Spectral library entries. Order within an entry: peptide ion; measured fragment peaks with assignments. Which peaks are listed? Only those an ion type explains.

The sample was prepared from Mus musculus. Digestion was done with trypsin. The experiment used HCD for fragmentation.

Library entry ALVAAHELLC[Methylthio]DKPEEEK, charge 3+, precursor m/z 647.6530
147.113, 19 = y1
157.134, 81 = a2
185.128, 74 = b2
185.165, 46 = LV-CO internal
209.103, 9 = AH internal
213.160, 18 = LV internal
242.150, 10 = VAA internal
258.145, 13 = y2-H2O
267.109, 8 = HE internal
276.155, 24 = y2
280.141, 7 = AAH internal
284.197, 26 = b3
338.145, 8 = AHE internal
356.146, 8 = PEE internal
380.195, 10 = y6²⁺
387.188, 8 = y3-H2O
409.183, 13 = AAHE internal
553.258, 8 = y14³⁺
553.592, 12 = y14³⁺ M+1
586.280, 38 = y15³⁺
623.974, 11 = y16³⁺
631.292, 60 = y5
689.816, 10 = y11²⁺
692.370, 11 = b7
758.345, 42 = y12²⁺
759.391, 12 = y6
793.862, 37 = y13²⁺
805.456, 18 = b8
829.381, 84 = y14²⁺
874.417, 11 = y7
878.915, 100 = y15²⁺
918.545, 12 = b9
1023.411, 34 = y8
1136.495, 22 = y9
1182.573, 13 = b11
1249.577, 20 = y10
1378.620, 15 = y11
Match confidence: very strong, 99%

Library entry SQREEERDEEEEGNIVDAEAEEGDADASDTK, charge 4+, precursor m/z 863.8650
147.113, 4 = y1
159.076, 2 = AS internal
173.092, 4 = y3-H2O²⁺
187.071, 7 = EG internal
201.087, 16 = AE internal
215.103, 4 = VD internal
241.082, 5 = EE-H2O internal
248.160, 16 = y2
259.092, 5 = EE internal
286.140, 2 = VDA internal
316.114, 7 = EEG internal
330.130, 4 = EAE internal
363.188, 6 = y3
450.219, 11 = y4
521.255, 16 = y5
573.235, 4 = b14³⁺
610.932, 7 = b15³⁺
636.282, 13 = y6
644.773, 2 = b10²⁺
707.321, 15 = y7
709.296, 7 = b11²⁺
773.816, 13 = b12²⁺
802.326, 11 = b13²⁺
822.347, 14 = y8
850.841, 6 = b14-NH3²⁺
859.348, 100 = b14²⁺
879.368, 52 = y9
907.384, 5 = b15-NH3²⁺
915.890, 52 = b15²⁺
965.424, 38 = b16²⁺
990.400, 7 = y10-H2O
1008.412, 29 = y10
1022.938, 69 = b17²⁺
1030.449, 2 = b8
1058.456, 27 = b18²⁺
1119.443, 8 = y11-H2O
1122.978, 44 = b19²⁺
1137.454, 19 = y11
1158.500, 18 = b20²⁺
1208.489, 23 = y12
1214.505, 2 = b21-NH3²⁺
1223.011, 10 = b21²⁺
1337.538, 4 = y13
1523.598, 6 = y15
Match confidence: very strong, 99%